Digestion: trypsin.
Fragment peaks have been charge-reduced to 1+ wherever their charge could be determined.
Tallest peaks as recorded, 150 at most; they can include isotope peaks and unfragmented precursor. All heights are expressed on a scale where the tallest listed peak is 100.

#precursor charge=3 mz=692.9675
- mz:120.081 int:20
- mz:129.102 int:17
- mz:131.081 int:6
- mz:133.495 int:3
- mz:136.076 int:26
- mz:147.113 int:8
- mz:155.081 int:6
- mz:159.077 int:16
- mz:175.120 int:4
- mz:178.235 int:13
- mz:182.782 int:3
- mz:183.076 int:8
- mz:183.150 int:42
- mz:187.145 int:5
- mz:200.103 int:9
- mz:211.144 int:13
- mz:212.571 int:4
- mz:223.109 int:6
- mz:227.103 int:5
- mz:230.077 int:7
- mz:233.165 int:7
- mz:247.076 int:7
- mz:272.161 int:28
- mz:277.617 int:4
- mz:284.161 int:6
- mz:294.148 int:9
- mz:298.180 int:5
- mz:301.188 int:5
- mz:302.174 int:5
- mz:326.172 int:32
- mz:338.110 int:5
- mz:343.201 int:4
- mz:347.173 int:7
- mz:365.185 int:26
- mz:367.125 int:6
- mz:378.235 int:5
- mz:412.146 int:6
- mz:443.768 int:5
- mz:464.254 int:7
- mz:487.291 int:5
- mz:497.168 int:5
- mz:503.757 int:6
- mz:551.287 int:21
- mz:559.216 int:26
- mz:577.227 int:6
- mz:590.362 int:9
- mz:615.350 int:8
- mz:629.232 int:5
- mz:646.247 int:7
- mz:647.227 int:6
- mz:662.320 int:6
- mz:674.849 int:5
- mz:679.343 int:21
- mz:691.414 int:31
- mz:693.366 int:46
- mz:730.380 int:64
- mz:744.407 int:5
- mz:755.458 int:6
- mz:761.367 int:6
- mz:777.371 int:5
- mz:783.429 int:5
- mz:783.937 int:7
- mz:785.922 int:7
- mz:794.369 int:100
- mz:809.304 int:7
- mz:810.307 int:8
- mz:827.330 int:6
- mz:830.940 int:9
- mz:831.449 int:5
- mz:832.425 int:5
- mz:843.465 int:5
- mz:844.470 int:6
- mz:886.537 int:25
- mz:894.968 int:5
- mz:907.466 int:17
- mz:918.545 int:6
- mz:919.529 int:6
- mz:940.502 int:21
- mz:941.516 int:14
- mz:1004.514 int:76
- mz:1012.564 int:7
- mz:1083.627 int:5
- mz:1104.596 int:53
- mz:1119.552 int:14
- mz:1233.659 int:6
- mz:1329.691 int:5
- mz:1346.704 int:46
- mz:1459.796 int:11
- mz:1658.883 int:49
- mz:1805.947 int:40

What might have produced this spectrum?
- EADNFSYMDPIDQSVAM[+15.9949]K, firm, 99%

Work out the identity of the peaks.
y(7)	794.369
y(9)	1004.514
y(7)-CH4SO	730.380
DPI internal	326.172
immonium Y	136.076
y(3)	365.185
b(5)-H2O	559.216
y(5)	551.287
y(6)	679.343
immonium F	120.081
y(1)-H2O	129.102
y(8)	907.466
y(10)	1119.552
y(2)	294.148
b(2)-H2O	183.076
y(1)	147.113
b(7)-NH3	810.307
y(6)-CH4SO	615.350
b(7)-H2O	809.304
b(6)-H2O	646.247
y(4)	464.254
y(3)-H2O	347.173
y(6)-NH3	662.320
b(7)	827.330
b(6)-NH3	647.227
b(4)-H2O	412.146
b(5)	577.227
y(8)-CH4SO	843.465
y(3)-CH4SO	301.188
SYMD internal	497.168
y(5)-CH4SO	487.291

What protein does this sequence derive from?
phosphoglucomutase (alpha-D-glucose-1,6-bisphosphate-dependent) (LOC113503659, A0A7E5WL71, Trichoplusia ni), residues 469 to 486.

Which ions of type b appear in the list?
b5 and b7.

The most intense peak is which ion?
m/z 794.369 is labelled y(7), which refers to the last 7 residues (DQSVAMK), charge 1+.

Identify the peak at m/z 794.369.
The ion y(7) gives the peak at m/z 794.369; it corresponds to the last 7 residues (DQSVAMK), charge 1+.